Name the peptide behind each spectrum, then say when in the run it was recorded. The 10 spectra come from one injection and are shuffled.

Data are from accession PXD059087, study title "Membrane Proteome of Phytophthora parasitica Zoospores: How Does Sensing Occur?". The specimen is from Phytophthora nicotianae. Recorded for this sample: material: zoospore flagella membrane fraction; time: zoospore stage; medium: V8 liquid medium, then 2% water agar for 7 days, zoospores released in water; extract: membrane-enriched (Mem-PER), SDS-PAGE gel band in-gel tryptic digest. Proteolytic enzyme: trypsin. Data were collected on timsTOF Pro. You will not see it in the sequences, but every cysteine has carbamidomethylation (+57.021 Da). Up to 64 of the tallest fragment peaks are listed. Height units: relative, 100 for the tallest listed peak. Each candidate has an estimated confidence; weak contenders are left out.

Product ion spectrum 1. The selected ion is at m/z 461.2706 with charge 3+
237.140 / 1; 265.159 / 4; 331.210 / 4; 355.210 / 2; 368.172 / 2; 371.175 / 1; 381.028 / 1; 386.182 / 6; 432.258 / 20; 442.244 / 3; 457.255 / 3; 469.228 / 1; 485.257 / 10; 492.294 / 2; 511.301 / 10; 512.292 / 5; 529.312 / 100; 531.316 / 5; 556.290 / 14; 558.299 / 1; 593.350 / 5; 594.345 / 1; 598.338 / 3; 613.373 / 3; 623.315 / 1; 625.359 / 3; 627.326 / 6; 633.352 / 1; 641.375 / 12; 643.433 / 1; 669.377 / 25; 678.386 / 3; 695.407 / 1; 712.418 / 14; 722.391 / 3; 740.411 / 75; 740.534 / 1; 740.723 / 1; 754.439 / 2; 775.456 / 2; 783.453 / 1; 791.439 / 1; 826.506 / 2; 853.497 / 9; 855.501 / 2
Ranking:
1. FTHVALALPTVGR | secure, 99%
Annotated peaks:
  265.159 y5^2+
  331.210 y3
  368.172 b3-H2O
  386.182 b3
  432.258 y4
  457.255 a4
  485.257 b4
  511.301 y5-H2O
  529.312 y5
  556.290 b5
  641.375 a6
  669.377 b6
  712.418 a7
  740.411 b7
  853.497 b8
Elution time: 28.5 minutes

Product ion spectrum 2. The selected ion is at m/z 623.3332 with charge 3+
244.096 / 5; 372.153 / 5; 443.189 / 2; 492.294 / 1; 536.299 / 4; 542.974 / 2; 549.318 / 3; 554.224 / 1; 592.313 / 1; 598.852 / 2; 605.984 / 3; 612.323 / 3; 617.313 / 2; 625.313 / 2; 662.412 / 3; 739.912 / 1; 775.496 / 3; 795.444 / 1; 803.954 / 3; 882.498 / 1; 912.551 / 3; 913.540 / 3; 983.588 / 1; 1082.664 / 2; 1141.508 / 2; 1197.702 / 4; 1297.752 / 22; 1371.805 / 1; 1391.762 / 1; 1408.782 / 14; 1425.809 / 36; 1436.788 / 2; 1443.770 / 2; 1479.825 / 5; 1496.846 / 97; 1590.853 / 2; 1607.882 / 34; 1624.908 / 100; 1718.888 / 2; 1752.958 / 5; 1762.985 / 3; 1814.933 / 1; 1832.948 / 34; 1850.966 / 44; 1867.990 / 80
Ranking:
1. DQQAQTNVAHLLTLSTK | secure, 99%
Annotated peaks:
  244.096 b2
  372.153 b3
  443.189 b4
  492.294 y9^2+
  549.318 y5
  554.224 b5-NH3
  598.852 y11^2+
  662.412 y6
  739.912 y14-H2O^2+
  775.496 y7
  803.954 y15-H2O^2+
  912.551 y8
  983.588 y9
  1082.664 y10
  1297.752 y12
  1408.782 y13-NH3
  1425.809 y13
  1479.825 y14-NH3
  1496.846 y14
  1607.882 y15-NH3
  1624.908 y15
  1752.958 y16
  1867.990 prec
Elution time: 29.4 minutes

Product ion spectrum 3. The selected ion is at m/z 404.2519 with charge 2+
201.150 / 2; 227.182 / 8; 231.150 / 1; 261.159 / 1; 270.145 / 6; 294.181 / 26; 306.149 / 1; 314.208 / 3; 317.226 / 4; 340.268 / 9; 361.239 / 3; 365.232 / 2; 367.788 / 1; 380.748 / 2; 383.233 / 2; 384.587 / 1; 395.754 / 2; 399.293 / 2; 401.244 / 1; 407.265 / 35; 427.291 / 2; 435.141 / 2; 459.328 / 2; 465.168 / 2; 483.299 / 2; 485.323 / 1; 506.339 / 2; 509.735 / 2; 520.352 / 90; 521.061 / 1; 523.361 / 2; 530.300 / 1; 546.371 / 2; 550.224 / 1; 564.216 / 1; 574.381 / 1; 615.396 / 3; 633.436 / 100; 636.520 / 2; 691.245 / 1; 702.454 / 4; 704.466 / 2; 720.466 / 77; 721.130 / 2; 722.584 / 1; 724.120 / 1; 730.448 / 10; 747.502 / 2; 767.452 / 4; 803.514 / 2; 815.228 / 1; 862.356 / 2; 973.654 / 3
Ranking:
1. SSILLFK | secure, 99%
Annotated peaks:
  261.159 int LF
  270.145 b3-H2O
  294.181 y2
  314.208 int SIL
  317.226 y5^2+
  383.233 b4-H2O
  401.244 b4
  407.265 y3
  427.291 int SILL
  520.352 y4
  633.436 y5
  702.454 y6-H2O
  720.466 y6
Elution time: 28.7 minutes

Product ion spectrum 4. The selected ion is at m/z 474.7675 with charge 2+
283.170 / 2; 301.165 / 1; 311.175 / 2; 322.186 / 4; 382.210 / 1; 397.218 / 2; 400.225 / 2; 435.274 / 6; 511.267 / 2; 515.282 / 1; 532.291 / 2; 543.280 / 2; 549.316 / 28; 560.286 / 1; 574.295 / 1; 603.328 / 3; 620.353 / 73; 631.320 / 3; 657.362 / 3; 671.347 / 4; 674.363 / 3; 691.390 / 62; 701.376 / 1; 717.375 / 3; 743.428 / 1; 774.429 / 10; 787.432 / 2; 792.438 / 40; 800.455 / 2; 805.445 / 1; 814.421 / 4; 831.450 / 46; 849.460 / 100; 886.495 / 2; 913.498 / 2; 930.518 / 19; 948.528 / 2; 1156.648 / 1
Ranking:
1. VGTAANLFR | secure, 99%
Annotated peaks:
  311.175 b4-H2O
  322.186 y2
  382.210 b5-H2O
  435.274 y3
  532.291 y4-NH3
  549.316 y4
  603.328 y5-NH3
  620.353 y5
  674.363 y6-NH3
  691.390 y6
  792.438 y7
  831.450 y8-H2O
  849.460 y8
  948.528 prec
Elution time: 19.3 minutes

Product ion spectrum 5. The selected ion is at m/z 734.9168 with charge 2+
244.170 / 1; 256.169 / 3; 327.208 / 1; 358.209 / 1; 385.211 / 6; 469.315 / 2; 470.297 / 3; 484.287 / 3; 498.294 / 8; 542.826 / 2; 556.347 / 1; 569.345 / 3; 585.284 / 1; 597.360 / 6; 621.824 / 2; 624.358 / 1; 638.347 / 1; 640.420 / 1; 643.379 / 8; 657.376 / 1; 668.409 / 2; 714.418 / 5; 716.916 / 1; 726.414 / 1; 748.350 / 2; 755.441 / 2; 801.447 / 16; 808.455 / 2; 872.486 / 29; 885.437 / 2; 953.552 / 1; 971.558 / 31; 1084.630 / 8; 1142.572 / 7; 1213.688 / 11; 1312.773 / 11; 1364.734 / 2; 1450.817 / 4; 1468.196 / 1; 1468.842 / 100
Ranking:
1. GVVEIVASASSPKPK | probable, 90%
Annotated peaks:
  244.170 y2
  256.169 b3
  385.211 b4
  469.315 y4
  470.297 a5
  498.294 b5
  542.826 y11^2+
  556.347 y5
  597.360 b6
  643.379 y6
  668.409 b7
  714.418 y7
  726.414 prec-NH3^2+
  755.441 b8
  801.447 y8
  808.455 b9-H2O
  872.486 y9
  953.552 y10-H2O
  971.558 y10
  1084.630 y11
  1213.688 y12
  1312.773 y13
  1468.842 prec
Elution time: 19.8 minutes

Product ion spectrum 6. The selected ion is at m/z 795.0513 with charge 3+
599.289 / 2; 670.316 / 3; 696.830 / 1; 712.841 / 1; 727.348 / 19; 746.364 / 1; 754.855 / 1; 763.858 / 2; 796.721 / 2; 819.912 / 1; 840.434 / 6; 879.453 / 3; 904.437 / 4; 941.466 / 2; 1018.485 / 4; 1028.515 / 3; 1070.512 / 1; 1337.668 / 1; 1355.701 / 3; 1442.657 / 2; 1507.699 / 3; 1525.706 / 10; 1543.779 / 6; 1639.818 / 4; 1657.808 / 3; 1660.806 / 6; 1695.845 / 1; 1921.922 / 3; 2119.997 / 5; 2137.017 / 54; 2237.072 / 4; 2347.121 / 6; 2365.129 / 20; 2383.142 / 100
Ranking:
1. FVTNNFRPYSESTIGASFMSK | secure, 99%
Annotated peaks:
  599.289 y5
  712.841 b12-H2O^2+
  727.348 y7
  763.858 b13-NH3^2+
  819.912 b14-H2O^2+
  840.434 y8
  879.453 b7
  904.437 y16^2+
  1018.485 y18^2+
  1028.515 y10
  1525.706 b13-H2O
  1660.806 y15
  1921.922 y17
  2119.997 y19-NH3
  2137.017 y19
  2383.142 prec
Elution time: 30.5 minutes

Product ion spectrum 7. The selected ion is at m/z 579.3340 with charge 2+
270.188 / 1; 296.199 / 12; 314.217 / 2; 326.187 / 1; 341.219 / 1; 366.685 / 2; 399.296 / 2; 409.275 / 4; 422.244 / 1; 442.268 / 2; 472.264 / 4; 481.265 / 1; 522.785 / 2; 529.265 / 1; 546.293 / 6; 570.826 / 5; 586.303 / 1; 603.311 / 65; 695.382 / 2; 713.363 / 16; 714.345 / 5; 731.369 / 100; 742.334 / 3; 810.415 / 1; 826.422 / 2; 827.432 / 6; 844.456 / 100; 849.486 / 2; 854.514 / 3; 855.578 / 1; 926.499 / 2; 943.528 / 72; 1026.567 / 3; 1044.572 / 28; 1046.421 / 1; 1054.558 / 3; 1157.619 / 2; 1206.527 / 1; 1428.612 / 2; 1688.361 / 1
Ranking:
1. ITVIQGEELR | secure, 99%
Annotated peaks:
  296.199 b3-H2O
  341.219 int VIQ
  409.275 b4-H2O
  442.268 int TVIQ
  472.264 y8^2+
  522.785 y9^2+
  529.265 y4-NH3
  546.293 y4
  570.826 prec-NH3^2+
  603.311 y5
  713.363 y6-H2O
  714.345 y6-NH3
  731.369 y6
  827.432 y7-NH3
  844.456 y7
  926.499 y8-NH3
  943.528 y8
  1026.567 y9-H2O
  1044.572 y9
Elution time: 21.5 minutes

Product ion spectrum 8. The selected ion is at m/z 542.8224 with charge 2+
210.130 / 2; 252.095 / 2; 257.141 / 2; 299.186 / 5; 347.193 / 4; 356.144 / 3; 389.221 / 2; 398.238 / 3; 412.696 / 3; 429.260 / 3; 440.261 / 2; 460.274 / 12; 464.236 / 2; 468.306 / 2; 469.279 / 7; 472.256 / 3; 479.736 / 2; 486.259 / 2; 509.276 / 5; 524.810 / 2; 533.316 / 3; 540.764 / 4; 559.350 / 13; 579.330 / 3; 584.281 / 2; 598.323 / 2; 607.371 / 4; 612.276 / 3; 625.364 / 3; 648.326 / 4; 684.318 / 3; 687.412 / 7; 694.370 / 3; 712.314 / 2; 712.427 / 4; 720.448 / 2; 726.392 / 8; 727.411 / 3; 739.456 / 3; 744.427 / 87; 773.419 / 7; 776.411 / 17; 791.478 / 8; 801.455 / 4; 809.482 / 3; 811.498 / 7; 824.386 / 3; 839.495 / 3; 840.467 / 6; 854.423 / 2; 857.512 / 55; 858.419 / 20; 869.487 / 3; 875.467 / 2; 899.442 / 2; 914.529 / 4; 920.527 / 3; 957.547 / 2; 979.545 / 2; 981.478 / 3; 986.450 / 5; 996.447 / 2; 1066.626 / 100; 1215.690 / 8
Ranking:
1. QVIGQVLAEK | secure, 99%
Annotated peaks:
  347.193 y3
  398.238 b4
  429.260 y8^2+
  460.274 y4
  509.276 b5-NH3
  559.350 y5
  625.364 b6
  687.412 y6
  720.448 b7-H2O
  727.411 y7-NH3
  744.427 y7
  791.478 b8-H2O
  809.482 b8
  839.495 y8-H2O
  840.467 y8-NH3
  857.512 y8
  920.527 b9-H2O
Elution time: 19.9 minutes

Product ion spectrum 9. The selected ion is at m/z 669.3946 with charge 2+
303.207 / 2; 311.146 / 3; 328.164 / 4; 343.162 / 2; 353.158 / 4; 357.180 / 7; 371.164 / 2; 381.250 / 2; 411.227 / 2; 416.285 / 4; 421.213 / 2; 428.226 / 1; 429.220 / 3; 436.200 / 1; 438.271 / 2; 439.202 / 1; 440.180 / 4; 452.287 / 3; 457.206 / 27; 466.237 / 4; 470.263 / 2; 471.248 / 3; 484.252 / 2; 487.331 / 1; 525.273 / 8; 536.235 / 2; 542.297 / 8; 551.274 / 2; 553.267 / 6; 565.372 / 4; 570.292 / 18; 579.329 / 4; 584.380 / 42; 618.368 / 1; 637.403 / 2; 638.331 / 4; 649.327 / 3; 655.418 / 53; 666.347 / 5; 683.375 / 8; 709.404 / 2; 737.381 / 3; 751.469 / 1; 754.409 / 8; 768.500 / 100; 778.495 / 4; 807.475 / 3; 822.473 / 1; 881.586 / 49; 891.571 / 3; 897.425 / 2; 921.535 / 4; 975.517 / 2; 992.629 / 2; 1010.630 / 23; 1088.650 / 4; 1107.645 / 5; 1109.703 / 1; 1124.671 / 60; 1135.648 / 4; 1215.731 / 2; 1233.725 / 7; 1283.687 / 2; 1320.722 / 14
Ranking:
1. NVNEIIAPALVGK | secure, 99%
Annotated peaks:
  303.207 y3
  328.164 b3
  343.162 int VNE
  357.180 int NEI
  381.250 int PALV
  416.285 y4
  438.271 int PALVG
  440.180 b4-NH3
  457.206 b4
  470.263 int NEII
  487.331 y5
  542.297 a5
  553.267 b5-NH3
  570.292 b5
  584.380 y6
  655.418 y7
  666.347 b6-NH3
  683.375 b6
  737.381 b7-NH3
  751.469 y8-NH3
  754.409 b7
  768.500 y8
  881.586 y9
  992.629 y10-H2O
  1010.630 y10
  1107.645 y11-NH3
  1124.671 y11
Elution time: 30.4 minutes

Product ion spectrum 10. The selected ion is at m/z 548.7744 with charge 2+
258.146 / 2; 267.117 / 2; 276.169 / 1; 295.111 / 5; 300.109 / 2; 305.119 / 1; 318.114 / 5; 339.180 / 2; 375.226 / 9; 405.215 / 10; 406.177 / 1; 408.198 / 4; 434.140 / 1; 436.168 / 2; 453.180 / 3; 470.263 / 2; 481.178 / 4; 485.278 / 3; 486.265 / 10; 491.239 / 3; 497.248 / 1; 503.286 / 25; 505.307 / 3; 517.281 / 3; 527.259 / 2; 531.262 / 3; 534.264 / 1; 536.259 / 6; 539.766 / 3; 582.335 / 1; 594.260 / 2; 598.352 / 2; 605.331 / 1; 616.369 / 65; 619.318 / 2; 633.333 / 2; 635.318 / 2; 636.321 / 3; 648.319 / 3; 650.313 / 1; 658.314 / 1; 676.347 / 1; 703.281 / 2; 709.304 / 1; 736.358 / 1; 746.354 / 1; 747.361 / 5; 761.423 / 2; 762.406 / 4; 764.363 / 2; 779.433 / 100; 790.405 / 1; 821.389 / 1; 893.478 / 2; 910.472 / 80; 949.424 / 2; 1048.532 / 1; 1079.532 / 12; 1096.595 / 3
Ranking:
1. GEMYIQVEK | secure, 99%
Annotated peaks:
  258.146 y2-H2O
  267.117 int MY-CO
  295.111 int MY
  318.114 b3
  375.226 y3
  405.215 int YIQ
  408.198 int MYI
  453.180 a4
  470.263 int IQVE
  481.178 b4
  485.278 y4-H2O
  503.286 y4
  536.259 int MYIQ
  539.766 prec-H2O^2+
  594.260 b5
  598.352 y5-H2O
  616.369 y5
  761.423 y6-H2O
  762.406 y6-NH3
  779.433 y6
  821.389 b7
  910.472 y7
Elution time: 18.1 minutes